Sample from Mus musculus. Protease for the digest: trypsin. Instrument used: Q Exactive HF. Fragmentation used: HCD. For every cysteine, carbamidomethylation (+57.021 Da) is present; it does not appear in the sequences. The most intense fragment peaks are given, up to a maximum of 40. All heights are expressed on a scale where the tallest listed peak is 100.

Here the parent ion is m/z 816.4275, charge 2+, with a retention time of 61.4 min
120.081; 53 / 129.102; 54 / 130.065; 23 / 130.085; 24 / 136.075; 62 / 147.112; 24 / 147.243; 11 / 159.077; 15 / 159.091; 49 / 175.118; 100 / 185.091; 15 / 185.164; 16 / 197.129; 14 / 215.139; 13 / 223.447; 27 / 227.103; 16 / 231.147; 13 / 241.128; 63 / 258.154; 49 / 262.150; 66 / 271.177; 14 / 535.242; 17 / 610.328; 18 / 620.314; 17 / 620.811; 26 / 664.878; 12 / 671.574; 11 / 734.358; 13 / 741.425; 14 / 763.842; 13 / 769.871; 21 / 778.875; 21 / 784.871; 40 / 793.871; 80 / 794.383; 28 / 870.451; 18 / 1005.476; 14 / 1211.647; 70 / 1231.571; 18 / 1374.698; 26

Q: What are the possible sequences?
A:
1. TRYPMLENPEILR [0.99]

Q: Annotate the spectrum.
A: {"136.075": "imm Y", "175.118": "y(1)", "241.128": "b(2)-NH3", "258.154": "b(2)", "271.177": "y(2)-NH3", "741.425": "y(6)", "870.451": "y(7)", "1005.476": "b(8)", "1211.647": "y(10)", "1231.571": "b(10)", "1374.698": "y(11)"}

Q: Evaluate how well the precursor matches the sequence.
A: The calculated value is m/z 816.4323, and the resulting error is -5.9 ppm.

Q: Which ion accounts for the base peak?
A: It is y(1) at m/z 175.118: the last residue (R), charge 1+.